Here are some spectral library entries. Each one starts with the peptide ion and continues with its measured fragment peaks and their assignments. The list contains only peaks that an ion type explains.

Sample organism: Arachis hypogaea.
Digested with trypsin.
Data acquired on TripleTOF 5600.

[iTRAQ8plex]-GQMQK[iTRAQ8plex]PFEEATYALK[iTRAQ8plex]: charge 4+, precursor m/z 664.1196
136.076 74 imm Y
305.211 27 whole tag
362.228 31 b1
374.169 15 int(PFE)
406.158 7 int(FEE)
451.314 100 y1
462.298 12 a2
490.289 47 b2
503.210 16 int(PFEE)
564.406 36 y2
593.324 7 a3
621.320 23 b3
635.429 20 y3
749.404 14 b4
777.940 7 b8(2+)
798.513 9 y4
919.508 9 b11-H2O(2+)
1181.679 95 b5
1425.780 7 b7
1554.821 12 b8
1837.942 29 b11-H2O
Match confidence: almost certain

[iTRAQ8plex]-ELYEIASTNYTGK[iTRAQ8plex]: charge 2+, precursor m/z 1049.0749
305.213 38 whole tag
406.268 18 a1
434.255 100 b1
451.316 32 y1
519.334 20 a2
547.335 98 b2
609.383 43 y3
710.403 64 b3
839.448 98 b4
952.545 98 b5
987.540 34 y6
1023.574 54 b6
1040.566 23 parent-NH3(2+)
1074.561 36 y7
1145.604 41 y8
1193.639 18 b8-H2O
1325.707 26 b9
1387.719 16 y10
Match confidence: almost certain